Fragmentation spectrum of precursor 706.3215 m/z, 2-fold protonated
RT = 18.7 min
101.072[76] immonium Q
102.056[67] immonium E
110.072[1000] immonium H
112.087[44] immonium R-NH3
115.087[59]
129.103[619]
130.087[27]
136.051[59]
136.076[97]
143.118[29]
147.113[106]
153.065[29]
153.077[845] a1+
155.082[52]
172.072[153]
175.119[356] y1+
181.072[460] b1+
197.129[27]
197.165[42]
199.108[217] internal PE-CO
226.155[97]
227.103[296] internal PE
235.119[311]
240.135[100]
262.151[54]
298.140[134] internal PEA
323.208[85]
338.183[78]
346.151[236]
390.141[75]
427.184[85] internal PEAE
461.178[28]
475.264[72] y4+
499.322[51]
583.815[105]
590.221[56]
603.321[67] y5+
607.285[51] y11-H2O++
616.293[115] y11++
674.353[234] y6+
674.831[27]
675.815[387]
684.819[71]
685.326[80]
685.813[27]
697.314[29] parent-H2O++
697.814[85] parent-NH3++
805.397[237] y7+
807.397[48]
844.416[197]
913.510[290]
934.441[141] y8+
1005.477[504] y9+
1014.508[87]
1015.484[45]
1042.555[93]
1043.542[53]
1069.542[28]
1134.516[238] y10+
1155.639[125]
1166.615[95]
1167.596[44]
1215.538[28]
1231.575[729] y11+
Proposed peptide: (carb)-HPEAEMAQNSVR (prob. 99%)
Mods: carbamylation on the N-terminus
Mass error: -1.8 ppm
Intensity explained: 59%
Protein: Junction plakoglobin (JUP, P14923)
Residues: 466-477
Protein's organism: Homo sapiens

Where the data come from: Species sampled: Homo sapiens. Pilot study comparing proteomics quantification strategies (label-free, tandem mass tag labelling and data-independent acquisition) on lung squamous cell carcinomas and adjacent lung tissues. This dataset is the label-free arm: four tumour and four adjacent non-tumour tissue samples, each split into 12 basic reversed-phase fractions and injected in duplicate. Digestion: trypsin. Fragmentation was done with HCD.